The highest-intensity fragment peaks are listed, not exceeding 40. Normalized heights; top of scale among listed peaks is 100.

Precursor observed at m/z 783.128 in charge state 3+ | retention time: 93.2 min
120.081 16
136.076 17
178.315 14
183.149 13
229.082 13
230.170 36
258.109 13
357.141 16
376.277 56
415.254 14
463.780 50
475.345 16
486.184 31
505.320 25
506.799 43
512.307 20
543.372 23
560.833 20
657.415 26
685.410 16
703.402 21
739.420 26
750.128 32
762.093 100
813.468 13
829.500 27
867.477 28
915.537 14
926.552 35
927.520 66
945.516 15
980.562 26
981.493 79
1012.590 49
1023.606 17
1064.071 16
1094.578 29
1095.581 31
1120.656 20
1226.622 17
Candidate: (+229.16)-LNLDQNPLVVPPDEVVK(+229.16) 0.90
Formula: C101[13C]8H181N23[15N]2O31 | Calculated mass: 2346.3564 Da | Intensity explained: 29% | Order taken from the database: L1-D4, P7-V10, P12-V15
Assigned peaks:
ion	m/z
y1	376.277
y2	475.345
y6	915.537
y7	1012.590
y7^2	506.799
b4	685.410
b5	813.468
b6	927.520
a4	657.415
whole tag	230.170

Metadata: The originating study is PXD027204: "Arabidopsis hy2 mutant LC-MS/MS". This sample is of Arabidopsis thaliana origin. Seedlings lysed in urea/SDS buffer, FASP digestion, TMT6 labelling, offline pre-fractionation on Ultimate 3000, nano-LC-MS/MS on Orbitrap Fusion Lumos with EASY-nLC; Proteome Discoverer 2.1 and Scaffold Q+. Conditions of this sample: strain: Col-4; material: seedlings; genotype: wild type; medium: half-strength Murashige and Skoog, 1% sucrose, agar; fraction: 5. Protease: trypsin. Acquisition: HCD on Orbitrap Fusion Lumos.